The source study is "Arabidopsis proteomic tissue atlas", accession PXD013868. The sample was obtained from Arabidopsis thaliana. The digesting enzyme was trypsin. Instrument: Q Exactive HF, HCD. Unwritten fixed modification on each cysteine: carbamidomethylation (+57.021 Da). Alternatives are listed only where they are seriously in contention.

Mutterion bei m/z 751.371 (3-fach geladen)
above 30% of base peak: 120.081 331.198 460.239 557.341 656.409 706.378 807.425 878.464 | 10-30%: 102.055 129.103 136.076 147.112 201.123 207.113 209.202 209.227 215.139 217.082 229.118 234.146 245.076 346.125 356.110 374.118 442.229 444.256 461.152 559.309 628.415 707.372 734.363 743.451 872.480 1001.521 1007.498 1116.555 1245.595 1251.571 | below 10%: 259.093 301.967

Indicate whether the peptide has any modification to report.
Modifications to report: none.

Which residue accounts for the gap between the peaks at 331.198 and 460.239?
Taking the difference yields 129.041, in agreement with glutamate (E), residue mass 129.043.

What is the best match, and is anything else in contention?
RTSVLVSEEDEEATFVEPSK (99%)

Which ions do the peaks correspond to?
102.055: imm(E)
120.081: imm(F)
129.103: y1-H2O
147.112: y1
201.123: internal VE-CO
217.082: internal SE
229.118: internal VE
234.146: y2
245.076: internal ED
259.093: internal EE
331.198: y3
346.125: internal SEE
356.110: internal EED-H2O
374.118: internal EED
442.229: y4-H2O
444.256: b4
460.239: y4
461.152: internal SEED
557.341: b5
559.309: y5
628.415: a6
656.409: b6
706.378: y6
743.451: b7
807.425: y7
872.480: b8
878.464: y8
1001.521: b9
1007.498: y9
1116.555: b10
1245.595: b11
1251.571: y11

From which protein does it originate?
Fructose-1,6-bisphosphatase, cytosolic (CYFBP, Q9MA79), residues 93 to 112 (shared; other genes: 1).

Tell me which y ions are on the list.
y1, y2, y3, y4, y5, y6, y7, y8, y9 and y11.